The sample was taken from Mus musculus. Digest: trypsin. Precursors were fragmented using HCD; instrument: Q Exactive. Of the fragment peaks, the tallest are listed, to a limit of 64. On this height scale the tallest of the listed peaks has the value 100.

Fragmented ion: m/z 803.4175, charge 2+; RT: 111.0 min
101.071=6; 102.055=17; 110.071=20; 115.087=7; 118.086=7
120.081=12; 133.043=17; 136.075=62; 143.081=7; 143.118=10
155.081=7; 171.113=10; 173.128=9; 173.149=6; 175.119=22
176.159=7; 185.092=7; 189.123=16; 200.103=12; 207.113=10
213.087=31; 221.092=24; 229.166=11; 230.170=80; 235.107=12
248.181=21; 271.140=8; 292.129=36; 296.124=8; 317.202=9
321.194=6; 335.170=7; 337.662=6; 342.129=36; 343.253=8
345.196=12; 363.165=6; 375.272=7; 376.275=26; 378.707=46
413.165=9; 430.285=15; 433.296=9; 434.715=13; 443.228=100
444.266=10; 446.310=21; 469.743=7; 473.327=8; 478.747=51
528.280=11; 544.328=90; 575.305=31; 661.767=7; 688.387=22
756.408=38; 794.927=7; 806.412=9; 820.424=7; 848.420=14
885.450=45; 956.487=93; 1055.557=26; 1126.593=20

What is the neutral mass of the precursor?
1604.820 Da, which is the difference m/z − 1.00728 multiplied by 2.

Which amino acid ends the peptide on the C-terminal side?
Valine, written V.

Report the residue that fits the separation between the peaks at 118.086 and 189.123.
The gap equals 71.037 and corresponds to alanine (A), which has a residue mass of 71.037.

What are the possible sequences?
(tmt)-SINPDEAVAYGAAV
Chance of being right: 99%

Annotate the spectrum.
118.086 is y1; 189.123 is y2; 317.202 is b1; 430.285 is b2; 544.328 is b3; 756.408 is b5; 885.450 is b6; 956.487 is b7; 1055.557 is b8; 1126.593 is b9; 171.113 is y2-H2O; 200.103 is int GAA; 292.129 is int AYG; 342.129 is int PDE; 363.165 is int AYGA; 413.165 is int PDEA; 102.055 is Imm-E; 136.075 is Imm-Y; 230.170 is tag ion

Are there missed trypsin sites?
No.

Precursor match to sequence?
The expected m/z is 803.4197, making the error -2.8 ppm.

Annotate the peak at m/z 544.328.
The identity of the m/z 544.328 peak is b3: the first 3 residues (SIN), charge 1+.

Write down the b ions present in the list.
b1, b2, b3, b5, b6, b7, b8 and b9.